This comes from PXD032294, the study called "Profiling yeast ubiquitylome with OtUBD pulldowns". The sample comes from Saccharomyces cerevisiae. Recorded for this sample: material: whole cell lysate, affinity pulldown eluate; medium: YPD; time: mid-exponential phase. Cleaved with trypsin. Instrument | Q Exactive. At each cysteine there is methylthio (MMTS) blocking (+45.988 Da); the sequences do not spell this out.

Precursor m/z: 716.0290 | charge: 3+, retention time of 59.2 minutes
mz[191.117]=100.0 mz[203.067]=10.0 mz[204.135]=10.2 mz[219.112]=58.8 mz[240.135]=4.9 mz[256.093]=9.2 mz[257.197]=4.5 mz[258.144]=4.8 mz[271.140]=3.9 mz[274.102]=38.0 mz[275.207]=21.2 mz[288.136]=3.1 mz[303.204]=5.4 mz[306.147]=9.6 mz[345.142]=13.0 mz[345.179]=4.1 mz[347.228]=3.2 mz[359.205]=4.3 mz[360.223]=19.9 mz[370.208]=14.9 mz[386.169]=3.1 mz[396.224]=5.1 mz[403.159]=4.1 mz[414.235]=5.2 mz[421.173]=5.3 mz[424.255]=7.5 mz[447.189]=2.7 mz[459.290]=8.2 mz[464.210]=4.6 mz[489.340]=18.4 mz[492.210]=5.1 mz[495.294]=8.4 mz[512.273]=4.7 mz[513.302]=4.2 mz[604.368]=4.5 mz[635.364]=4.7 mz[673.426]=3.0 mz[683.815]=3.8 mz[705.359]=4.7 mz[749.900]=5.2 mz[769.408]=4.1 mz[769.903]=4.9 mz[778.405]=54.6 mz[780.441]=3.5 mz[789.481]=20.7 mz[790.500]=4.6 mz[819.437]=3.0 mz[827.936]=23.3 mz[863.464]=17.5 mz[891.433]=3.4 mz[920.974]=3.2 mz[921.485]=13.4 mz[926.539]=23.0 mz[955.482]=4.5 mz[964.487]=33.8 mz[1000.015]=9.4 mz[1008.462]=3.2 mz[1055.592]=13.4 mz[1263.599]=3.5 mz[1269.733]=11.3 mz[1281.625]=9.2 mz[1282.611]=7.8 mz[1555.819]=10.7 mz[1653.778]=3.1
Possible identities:
1. FASDAVGNDTLEHGKDTIKK: very strong, 99%
PTMs: none; Chemical formula: C92H148N26O33; Theoretical neutral mass: 2145.0702 Da; Error: -2.3 ppm; Intensity explained: 76%; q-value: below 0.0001; From protein: NAD-specific glutamate dehydrogenase (GDH2, P33327); Residues: 148-167; Organism: Saccharomyces cerevisiae; Neutral mass: 2145.065 Da; Stretches of unproven order: N8-D9, T10-L11, G14-K15, T17-I18
Peak annotations: a2+ at 191.117 | SD internal at 203.067 | b2+ at 219.112 | ASD-H2O internal at 256.093 | y2-H2O+ at 257.197 | VGN internal at 271.140 | ASD internal at 274.102 | y2+ at 275.207 | b3-H2O+ at 288.136 | b3+ at 306.147 | ASDA internal at 345.142 | KDT internal at 345.179 | VGND internal at 386.169 | b4-H2O+ at 403.159 | b4+ at 421.173 | y4+ at 489.340 | b5+ at 492.210 | y5+ at 604.368 | y11++ at 635.364 | y13++ at 749.900 | y14-H2O++ at 769.408 | y14-NH3++ at 769.903 | y14++ at 778.405 | y7+ at 789.481 | y15-NH3++ at 819.437 | y15++ at 827.936 | y16++ at 863.464 | y17++ at 920.974 | y8+ at 926.539 | y18-H2O++ at 955.482 | y18++ at 964.487 | y19++ at 1000.015 | y9+ at 1055.592 | y11+ at 1269.733 | y14+ at 1555.819